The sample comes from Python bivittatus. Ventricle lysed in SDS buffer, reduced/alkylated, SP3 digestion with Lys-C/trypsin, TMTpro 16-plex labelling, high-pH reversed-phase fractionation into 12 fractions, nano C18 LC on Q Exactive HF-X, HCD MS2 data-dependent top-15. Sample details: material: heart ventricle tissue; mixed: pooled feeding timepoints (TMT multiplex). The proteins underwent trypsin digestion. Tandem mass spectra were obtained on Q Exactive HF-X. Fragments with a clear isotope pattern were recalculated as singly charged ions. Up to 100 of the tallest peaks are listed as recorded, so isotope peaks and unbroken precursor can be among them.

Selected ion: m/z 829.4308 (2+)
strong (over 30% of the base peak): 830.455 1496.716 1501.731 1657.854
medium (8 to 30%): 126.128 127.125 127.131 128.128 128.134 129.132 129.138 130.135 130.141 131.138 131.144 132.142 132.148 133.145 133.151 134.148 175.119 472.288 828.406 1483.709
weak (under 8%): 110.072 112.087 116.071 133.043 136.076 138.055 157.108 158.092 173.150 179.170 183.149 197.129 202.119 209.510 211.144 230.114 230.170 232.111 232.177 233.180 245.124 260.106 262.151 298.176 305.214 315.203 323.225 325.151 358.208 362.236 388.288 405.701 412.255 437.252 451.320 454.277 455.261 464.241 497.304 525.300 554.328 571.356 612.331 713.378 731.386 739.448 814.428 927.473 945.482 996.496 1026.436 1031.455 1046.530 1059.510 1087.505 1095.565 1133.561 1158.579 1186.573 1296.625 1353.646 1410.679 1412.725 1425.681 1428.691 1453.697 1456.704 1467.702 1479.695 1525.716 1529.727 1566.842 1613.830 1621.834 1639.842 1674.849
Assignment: [TMTpro]-GYSTDVC[Carbamidomethyl]VPLSR
Confidence: 99%
Elemental formula: C65[13C]7H117N17[15N]2O23S
Backbone bonds with an ion: 9 of 11
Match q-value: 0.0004
Explained peaks:
| m/z | ion |
|---|---|
| 175.119 | y1 |
| 262.151 | y2 |
| 472.288 | y4 |
| 571.356 | y5 |
| 731.386 | y6 |
| 945.482 | y8 |
| 1046.530 | y9 |
| 1133.561 | y10 |
| 1296.625 | y11 |
| 362.236 | b1 |
| 525.300 | b2 |
| 612.331 | b3 |
| 713.378 | b4 |
| 927.473 | b6 |
| 1087.505 | b7 |
| 1186.573 | b8 |
| 157.108 | y1-H2O |
| 158.092 | y1-NH3 |
| 245.124 | y2-NH3 |
| 358.208 | y3-NH3 |
| 454.277 | y4-H2O |
| 455.261 | y4-NH3 |
| 554.328 | y5-NH3 |
| 464.241 | y8-H2O^2 |
| 497.304 | a2 |
| 1059.510 | a7 |
| 1158.579 | a8 |
| 1657.854 | precursor |
| 298.176 | int. PLS |
| 112.087 | immonium R-NH3 |
| 133.043 | immonium C(cam) |
| 136.076 | immonium Y |
| 305.214 | cleaved tag |
| 126.128 | reporter |
| 127.125 | reporter |
| 127.131 | reporter |
| 128.128 | reporter |
| 128.134 | reporter |
| 129.132 | reporter |
| 129.138 | reporter |
| 130.135 | reporter |
| 130.141 | reporter |
| 131.138 | reporter |
| 131.144 | reporter |
| 132.142 | reporter |
| 132.148 | reporter |
| 133.145 | reporter |
| 133.151 | reporter |
| 134.148 | reporter |